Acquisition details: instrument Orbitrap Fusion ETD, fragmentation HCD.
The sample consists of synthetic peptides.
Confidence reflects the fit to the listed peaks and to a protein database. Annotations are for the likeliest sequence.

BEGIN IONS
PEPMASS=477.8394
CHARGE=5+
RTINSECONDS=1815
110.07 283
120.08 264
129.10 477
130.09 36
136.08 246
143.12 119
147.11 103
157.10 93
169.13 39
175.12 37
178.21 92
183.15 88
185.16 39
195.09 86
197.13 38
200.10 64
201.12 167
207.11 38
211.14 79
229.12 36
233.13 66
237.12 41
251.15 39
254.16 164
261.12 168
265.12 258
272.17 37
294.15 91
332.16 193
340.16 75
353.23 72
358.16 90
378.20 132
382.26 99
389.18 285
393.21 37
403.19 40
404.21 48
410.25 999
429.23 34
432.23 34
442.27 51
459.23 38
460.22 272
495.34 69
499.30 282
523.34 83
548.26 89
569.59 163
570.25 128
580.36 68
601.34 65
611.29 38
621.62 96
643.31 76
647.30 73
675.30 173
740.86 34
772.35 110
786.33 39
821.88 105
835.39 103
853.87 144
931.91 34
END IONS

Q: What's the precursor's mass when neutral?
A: 2384.161 Da, the result of (m/z minus 1.00728) times 5.

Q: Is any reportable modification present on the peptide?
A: Yes, it is modified: oxidation on M20.

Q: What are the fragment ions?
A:
y1	147.11
y2	294.15
y4	570.25
y6	786.33
y9(3+)	389.18
y11(2+)	675.30
y13(2+)	772.35
y14(2+)	853.87
y14(3+)	569.59
y16(2+)	931.91
y16(3+)	621.62
b2	254.16
b3	353.23
b4	410.25
b5	523.34
b6	580.36
y1-H2O	129.10
y1-NH3	130.09
y11-CH4SO(2+)	643.31
y14-CH4SO(2+)	821.88
a4	382.26
a5	495.34
int. VG	157.10
int. PV-CO	169.13
int. GH	195.09
int. PV	197.13
int. HL	251.15
int. YGH	358.16
imm. H	110.07
imm. F	120.08
imm. Y	136.08

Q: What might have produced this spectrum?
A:
  RPVGIGVYGHPSHLESEFEM[+15.9949]K (prob. 99%)